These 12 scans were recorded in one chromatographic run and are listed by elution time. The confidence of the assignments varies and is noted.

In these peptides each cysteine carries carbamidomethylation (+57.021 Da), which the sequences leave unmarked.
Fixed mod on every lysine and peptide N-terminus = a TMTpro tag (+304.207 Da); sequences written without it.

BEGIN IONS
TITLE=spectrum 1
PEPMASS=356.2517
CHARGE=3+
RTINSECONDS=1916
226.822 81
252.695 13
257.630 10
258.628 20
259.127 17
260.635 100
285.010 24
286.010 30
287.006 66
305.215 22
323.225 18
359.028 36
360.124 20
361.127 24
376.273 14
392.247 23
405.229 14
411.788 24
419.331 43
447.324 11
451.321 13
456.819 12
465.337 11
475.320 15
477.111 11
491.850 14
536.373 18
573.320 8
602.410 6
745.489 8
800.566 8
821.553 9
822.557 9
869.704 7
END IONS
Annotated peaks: nothing assigned
ID: not identified

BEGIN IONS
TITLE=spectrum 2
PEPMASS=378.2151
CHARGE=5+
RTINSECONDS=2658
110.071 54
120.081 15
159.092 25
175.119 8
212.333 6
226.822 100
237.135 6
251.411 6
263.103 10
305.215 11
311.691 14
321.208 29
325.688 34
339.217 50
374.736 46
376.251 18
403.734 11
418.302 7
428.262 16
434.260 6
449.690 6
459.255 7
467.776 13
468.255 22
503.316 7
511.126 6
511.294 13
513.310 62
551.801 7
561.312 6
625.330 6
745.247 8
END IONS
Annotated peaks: nothing assigned
ID: no reliable match

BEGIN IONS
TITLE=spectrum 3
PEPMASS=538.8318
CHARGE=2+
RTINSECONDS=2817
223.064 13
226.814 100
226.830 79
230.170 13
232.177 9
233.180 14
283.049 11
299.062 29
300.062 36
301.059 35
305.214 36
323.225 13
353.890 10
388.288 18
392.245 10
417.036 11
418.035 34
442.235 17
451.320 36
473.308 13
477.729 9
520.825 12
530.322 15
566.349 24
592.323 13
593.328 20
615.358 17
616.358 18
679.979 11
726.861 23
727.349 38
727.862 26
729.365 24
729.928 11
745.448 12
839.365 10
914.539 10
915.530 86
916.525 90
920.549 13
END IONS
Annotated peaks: nothing assigned
ID: not identified

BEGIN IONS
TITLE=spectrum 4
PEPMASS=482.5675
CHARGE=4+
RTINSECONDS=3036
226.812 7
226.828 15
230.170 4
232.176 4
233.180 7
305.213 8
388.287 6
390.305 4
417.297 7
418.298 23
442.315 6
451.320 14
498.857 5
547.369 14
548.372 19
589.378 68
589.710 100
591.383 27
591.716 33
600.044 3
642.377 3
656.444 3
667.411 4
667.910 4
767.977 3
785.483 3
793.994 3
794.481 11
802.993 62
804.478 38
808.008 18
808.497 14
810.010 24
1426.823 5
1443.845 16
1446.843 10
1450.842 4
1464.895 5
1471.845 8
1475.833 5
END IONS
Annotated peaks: y1 +K at 451.320 | y2^2 +K at 442.315 | y3^2 +I at 498.857 | b1 +I at 418.298 | b3-NH3 at 656.444 | b4-NH3 at 785.483 | a1 at 390.305 | intact tag at 305.213
ID: IVREEIKK [leaning]

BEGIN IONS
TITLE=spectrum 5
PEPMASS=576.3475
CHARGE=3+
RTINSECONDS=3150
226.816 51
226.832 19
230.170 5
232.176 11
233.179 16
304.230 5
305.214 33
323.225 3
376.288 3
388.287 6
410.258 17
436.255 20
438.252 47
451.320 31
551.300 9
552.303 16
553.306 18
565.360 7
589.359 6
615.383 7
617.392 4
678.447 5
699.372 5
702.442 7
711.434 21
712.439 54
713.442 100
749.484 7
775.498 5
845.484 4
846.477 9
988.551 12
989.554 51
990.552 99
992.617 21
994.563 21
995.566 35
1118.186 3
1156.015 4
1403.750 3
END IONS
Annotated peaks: nothing assigned
ID: no peptide assigned

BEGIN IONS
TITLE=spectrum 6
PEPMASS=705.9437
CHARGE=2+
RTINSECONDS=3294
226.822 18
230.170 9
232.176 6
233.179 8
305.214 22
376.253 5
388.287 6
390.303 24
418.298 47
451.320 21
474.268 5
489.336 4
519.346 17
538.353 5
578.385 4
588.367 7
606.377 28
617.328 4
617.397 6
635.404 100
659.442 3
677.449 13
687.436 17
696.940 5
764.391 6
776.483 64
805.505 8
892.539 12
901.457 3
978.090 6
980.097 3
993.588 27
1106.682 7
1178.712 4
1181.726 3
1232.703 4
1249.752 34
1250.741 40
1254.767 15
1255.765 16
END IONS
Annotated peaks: y1 +K at 451.320 | y2 +S at 538.353 | y3 +P at 635.404 | y5 +VA at 805.505 | y6 +S at 892.539 | y7 +T at 993.588 | b1 +I at 418.298 | b2 +T at 519.346 | b3 +S at 606.377 | b5 +VA at 776.483 | y3-H2O at 617.397 | b3-H2O at 588.367 | b4-H2O at 687.436 | a1 at 390.303 | a3 at 578.385 | precursor-H2O^2 at 696.940 | intact tag at 305.214
ID: ITSVAPSK [fairly confident]
Matched intensity: 65%
Residues whose order the peaks leave open: V4-A5

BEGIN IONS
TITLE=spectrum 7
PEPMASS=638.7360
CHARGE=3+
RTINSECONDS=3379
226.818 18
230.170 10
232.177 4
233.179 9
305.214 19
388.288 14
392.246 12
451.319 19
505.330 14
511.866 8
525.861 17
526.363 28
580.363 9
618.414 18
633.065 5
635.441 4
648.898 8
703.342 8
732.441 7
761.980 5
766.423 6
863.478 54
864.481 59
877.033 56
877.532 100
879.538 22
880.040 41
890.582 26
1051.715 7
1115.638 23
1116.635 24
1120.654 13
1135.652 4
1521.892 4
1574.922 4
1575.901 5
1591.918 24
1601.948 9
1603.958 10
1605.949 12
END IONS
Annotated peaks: nothing assigned
ID: unknown

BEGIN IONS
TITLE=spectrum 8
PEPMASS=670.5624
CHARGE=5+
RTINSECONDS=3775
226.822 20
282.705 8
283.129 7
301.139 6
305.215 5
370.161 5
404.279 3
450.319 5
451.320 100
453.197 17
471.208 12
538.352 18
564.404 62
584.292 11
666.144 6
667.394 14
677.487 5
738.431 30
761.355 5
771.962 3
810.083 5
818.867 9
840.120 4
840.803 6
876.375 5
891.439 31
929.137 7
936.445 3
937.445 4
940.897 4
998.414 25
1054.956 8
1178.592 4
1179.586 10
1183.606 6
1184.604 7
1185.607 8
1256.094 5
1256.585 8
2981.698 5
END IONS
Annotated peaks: nothing assigned
ID: not identified

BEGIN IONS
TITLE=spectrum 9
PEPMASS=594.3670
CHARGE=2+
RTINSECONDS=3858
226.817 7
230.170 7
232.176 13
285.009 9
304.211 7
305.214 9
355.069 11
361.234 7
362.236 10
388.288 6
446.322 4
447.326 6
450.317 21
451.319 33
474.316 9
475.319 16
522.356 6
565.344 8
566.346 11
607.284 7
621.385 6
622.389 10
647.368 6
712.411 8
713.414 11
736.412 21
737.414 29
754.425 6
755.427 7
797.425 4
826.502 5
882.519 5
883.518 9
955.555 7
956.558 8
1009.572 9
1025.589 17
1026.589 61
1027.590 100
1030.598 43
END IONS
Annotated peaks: nothing assigned
ID: unassigned

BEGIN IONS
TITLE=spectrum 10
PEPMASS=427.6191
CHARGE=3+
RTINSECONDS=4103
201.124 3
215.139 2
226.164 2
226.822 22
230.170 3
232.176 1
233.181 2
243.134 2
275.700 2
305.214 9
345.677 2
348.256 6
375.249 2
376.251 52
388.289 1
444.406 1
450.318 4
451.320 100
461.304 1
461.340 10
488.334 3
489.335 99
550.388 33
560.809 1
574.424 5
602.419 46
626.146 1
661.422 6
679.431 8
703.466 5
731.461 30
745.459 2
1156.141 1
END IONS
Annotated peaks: nothing assigned
ID: no reliable match

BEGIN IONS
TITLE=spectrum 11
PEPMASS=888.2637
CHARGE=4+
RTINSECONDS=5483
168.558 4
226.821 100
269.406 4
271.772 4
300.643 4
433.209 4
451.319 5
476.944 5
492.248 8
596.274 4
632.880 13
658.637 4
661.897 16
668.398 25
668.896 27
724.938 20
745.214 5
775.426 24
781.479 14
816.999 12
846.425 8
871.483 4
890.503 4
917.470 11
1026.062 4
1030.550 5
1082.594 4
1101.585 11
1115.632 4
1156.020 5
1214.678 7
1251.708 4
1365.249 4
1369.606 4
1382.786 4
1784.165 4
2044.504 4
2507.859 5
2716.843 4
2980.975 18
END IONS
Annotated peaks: nothing assigned
ID: no confident match

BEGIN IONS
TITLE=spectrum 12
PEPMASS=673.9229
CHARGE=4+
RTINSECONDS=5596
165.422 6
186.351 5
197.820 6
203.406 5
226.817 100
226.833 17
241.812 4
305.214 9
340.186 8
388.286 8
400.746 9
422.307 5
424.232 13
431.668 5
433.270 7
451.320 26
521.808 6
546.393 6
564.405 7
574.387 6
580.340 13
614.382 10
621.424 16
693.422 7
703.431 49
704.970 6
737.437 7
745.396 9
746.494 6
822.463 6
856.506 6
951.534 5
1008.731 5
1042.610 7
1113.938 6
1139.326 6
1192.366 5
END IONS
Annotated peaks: y1 +K at 451.320 | y2 +L at 564.405 | y3 +G at 621.424 | y7^2 at 704.970 | b3 +GLV at 574.387 | b4 +E at 703.431 | b7 +PLE at 1042.610 | a3 at 546.393 | int(EPL) at 340.186 | intact tag at 305.214
ID: GLVEPLELELKELGLK [fairly confident]
Matched intensity: 32%
Residues whose order the peaks leave open: G1-V3, P5-E7, L8-E9, L10-L13

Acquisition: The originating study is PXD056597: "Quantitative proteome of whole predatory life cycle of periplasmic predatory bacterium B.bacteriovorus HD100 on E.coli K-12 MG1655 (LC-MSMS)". Source species: Bdellovibrio bacteriovorus HD100. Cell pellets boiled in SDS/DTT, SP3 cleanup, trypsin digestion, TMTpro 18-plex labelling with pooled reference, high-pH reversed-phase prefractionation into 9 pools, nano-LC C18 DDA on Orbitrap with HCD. Proteins were digested with trypsin. MS/MS acquired on Orbitrap Fusion Lumos.